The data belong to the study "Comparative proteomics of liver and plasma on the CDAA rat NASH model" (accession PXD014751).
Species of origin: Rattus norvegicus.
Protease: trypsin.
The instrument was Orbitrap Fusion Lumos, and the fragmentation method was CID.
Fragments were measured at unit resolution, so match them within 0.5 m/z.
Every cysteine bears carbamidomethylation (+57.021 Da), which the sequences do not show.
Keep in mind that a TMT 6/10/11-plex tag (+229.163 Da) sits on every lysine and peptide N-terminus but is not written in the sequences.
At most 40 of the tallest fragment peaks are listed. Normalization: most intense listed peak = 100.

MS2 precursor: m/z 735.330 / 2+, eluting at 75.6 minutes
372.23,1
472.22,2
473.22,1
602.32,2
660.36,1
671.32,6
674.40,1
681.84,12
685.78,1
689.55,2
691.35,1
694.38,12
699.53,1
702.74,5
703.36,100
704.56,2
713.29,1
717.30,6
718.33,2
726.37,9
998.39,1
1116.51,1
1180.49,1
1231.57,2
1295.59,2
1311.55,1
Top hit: LECGGSAM[Oxidation]EDR (fairly confident)
Molecular formula: C54[13C]4H97N16[15N]O23S2; Backbone bonds with an ion: 2 of 10; Order not shown by the fragments: L1-G4, G5-D10
Fragment annotation: b4 at 689.55; b10 at 1295.59; b4-H2O at 671.32; prec-H2O^2 at 726.37